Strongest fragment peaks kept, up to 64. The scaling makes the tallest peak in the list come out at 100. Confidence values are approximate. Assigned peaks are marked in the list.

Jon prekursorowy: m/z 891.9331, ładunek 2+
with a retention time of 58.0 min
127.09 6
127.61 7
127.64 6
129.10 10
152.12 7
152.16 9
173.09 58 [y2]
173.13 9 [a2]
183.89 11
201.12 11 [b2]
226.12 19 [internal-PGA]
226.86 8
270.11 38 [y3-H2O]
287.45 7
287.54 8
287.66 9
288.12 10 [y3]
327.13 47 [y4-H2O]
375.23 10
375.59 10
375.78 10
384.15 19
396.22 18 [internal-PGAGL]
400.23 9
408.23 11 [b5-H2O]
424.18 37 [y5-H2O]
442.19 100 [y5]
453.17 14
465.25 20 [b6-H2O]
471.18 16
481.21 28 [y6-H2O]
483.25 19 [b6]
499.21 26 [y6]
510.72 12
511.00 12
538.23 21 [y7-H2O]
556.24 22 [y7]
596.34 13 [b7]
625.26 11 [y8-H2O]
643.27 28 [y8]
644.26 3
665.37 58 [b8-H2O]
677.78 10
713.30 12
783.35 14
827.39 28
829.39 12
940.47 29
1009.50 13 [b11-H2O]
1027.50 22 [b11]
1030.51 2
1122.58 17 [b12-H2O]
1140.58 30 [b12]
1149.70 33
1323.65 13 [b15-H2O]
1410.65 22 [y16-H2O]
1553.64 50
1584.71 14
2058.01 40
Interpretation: SLPGAGLSSQELSGGPGDGP
Match confidence: 0.99
Alternatives: -
Elemental formula: C74H119N21O30; Mass error: +4.8 ppm; Intensity explained: 62%; Species: Homo sapiens; Precursor neutral mass: 1781.852 Da

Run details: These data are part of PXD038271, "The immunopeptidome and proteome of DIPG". The biological material was derived from Homo sapiens. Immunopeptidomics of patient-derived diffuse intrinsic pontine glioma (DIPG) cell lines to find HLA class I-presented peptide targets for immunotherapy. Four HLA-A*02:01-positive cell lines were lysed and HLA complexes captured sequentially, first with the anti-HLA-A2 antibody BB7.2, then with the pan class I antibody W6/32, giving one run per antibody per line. Which protease was used? None; the peptides were measured undigested.